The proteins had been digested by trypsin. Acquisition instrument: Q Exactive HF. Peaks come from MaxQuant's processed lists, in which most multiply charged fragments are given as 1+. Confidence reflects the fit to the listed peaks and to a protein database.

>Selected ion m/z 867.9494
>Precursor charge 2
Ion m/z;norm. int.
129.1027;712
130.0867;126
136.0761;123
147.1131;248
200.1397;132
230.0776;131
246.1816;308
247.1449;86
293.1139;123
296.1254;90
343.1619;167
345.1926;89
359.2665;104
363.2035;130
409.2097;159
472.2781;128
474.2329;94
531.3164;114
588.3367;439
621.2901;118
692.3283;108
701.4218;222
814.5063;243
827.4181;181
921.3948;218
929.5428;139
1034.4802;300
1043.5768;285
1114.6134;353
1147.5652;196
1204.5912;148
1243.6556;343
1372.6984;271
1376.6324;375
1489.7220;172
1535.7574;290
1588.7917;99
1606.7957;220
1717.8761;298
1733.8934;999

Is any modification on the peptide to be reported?
Yep: carbamidomethylation on D12.

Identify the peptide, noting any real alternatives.
KAYEEANDLLGD[+57.0215]IVK, 0.90

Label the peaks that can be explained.
- y1-H2O, 129.1027
- y5, 588.3367
- b12, 1376.6324
- y10, 1114.6134
- y11, 1243.6556
- y2, 246.1816
- b9, 1034.4802
- y13, 1535.7574
- y9, 1043.5768
- y12, 1372.6984
- y1, 147.1131
- y7, 814.5063
- y6, 701.4218
- y14, 1606.7957
- b8, 921.3948
- b10, 1147.5652
- b13, 1489.7220
- internal-NDL, 343.1619
- b11, 1204.5912
- b2, 200.1397
- internal-ND, 230.0776
- b3, 363.2035
- y1-NH3, 130.0867
- internal-YE, 293.1139
- Imm-Y, 136.0761
- b5, 621.2901
- y4, 531.3164
- b6, 692.3283
- y3, 359.2665
- b14, 1588.7917
- b4-H2O, 474.2329
- b3-H2O, 345.1926

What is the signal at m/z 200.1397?
For m/z 200.1397, the assignment is b2: the first 2 residues (KA), charge 1+.